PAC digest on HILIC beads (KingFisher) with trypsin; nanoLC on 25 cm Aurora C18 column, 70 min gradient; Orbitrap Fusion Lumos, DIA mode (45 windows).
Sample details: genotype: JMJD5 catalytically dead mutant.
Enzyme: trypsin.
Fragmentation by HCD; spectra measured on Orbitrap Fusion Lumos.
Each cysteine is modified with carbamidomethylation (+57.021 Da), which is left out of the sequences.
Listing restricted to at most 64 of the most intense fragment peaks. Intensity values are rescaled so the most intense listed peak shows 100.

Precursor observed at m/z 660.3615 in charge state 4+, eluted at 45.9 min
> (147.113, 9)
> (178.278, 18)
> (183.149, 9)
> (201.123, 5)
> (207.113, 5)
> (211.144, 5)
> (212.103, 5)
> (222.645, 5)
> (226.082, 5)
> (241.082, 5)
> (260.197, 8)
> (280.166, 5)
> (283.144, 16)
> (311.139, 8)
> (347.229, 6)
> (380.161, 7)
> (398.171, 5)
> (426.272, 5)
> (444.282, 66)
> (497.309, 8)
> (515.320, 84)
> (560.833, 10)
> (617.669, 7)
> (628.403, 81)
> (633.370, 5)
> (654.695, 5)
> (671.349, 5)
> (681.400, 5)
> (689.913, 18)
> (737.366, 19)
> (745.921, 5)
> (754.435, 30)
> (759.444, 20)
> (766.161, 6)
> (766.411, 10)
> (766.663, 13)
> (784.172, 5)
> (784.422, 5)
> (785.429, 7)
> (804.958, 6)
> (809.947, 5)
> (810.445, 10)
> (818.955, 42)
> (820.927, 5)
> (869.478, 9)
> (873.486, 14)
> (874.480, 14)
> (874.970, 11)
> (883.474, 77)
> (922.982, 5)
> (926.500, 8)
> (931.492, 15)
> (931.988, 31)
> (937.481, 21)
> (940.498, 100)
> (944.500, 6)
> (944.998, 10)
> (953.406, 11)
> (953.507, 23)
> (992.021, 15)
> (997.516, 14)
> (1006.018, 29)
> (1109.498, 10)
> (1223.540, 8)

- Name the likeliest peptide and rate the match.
  QLRELQDLRLIEEENMLAPSLK
Confidence: confident

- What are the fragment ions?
  y1 = 147.113 | int SL = 201.123 | y4^2 = 222.645 | y2 = 260.197 | y3 = 347.229 | y4-18 = 426.272 | y4 = 444.282 | y5-18 = 497.309 | y5 = 515.320 | y6 = 628.403 | b10^2 = 633.370 | b11-17^2 = 681.400 | b11^2 = 689.913 | b12-17^2 = 745.921 | b12^2 = 754.435 | y7 = 759.444 | b13-18^2 = 809.947 | b13-17^2 = 810.445 | b13^2 = 818.955 | y15-18^2 = 869.478 | y8 = 873.486 | b14-17^2 = 874.970 | b15-18^2 = 931.492 | b15-17^2 = 931.988 | b15^2 = 940.498 | b16^2 = 1006.018

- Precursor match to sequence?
  Theory gives m/z 660.3613; the error is then +0.3 ppm.